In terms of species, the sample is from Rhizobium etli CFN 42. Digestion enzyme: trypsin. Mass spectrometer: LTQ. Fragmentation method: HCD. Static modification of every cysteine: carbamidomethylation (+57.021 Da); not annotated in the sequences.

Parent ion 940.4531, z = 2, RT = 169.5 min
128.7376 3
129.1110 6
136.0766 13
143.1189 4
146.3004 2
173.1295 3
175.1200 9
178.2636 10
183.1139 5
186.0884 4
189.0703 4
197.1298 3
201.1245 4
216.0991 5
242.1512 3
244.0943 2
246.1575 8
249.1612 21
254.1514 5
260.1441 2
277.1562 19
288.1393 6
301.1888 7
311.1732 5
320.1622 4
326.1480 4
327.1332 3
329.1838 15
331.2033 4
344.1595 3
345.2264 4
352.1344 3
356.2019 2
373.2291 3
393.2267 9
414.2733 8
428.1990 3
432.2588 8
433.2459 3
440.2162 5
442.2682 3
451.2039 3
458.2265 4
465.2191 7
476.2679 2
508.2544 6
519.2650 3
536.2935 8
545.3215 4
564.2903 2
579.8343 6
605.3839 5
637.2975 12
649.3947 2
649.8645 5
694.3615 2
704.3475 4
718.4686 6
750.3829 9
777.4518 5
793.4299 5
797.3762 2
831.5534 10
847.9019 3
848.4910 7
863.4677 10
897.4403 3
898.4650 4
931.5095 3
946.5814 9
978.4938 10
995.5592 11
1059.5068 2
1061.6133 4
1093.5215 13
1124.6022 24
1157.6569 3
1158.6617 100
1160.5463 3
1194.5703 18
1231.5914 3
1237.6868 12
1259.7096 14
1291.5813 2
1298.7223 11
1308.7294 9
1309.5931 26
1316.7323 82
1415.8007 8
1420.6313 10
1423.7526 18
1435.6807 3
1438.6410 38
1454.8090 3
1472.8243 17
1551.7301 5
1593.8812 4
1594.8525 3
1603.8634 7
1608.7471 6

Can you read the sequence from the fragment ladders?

The 2+ precursor at m/z 940.4531 corresponds to a neutral mass of 1878.892 Da.

The y ladder begins at 19.018 (water plus a proton) and is read from the C-terminus:
y1 175.1200: +156.1022 = R
y2 246.1575: +71.0375 = A
y3 393.2267: +147.0692 = F
y4 508.2544: +115.0277 = D
y5 637.2975: +129.0431 = E
y6 750.3829: +113.0854 = L/I
y7 863.4677: +113.0848 = L/I
y8 978.4938: +115.0261 = D
y9 1093.5215: +115.0277 = D
y10 1194.5703: +101.0488 = T
y11 1309.5931: +115.0228 = D
y12 1438.6410: +129.0479 = E
y13 1551.7301: +113.0891 = L/I
y14 1608.7471: +57.0170 = G
MH+ - last y ion: 271.15 = an unresolved gap

b series from the N-terminal end, starting value H+ (1.007):
b2 201.1245: +200.1172 = a gap that could be L/I + S, or T + V
b 329.1838: +128.0593 = a gap that could be Q, or A + G
b 442.2682: +113.0844 = L/I

From b 201.1245, y 1608.7471 and the neutral mass: 71.03 = A

What the steps support is (200.1172 Da)AGLEDTDDLLEDFAR; they leave the rest open. L stands for leucine or isoleucine, which have the same mass.

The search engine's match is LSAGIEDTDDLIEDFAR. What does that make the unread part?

LS accounts for the 200.1172 gap (calc. 200.116).
The whole peptide comes to 1878.885 Da, against 1878.892 measured.

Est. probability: 99%
Assigned peaks: 175.1200 [y1], 246.1575 [y2], 393.2267 [y3], 508.2544 [y4], 637.2975 [y5], 750.3829 [y6], 863.4677 [y7], 978.4938 [y8], 1093.5215 [y9], 1194.5703 [y10], 1309.5931 [y11], 1438.6410 [y12], 1551.7301 [y13], 1608.7471 [y14], 201.1245 [b2], 329.1838 [b4], 442.2682 [b5], 1291.5813 [y11-H2O], 1420.6313 [y12-H2O], 183.1139 [b2-H2O], 254.1514 [b3-H2O], 311.1732 [b4-H2O], 173.1295 [a2], 301.1888 [a4], 414.2733 [a5], 216.0991 [int. SAG], 242.1512 [int. AGI]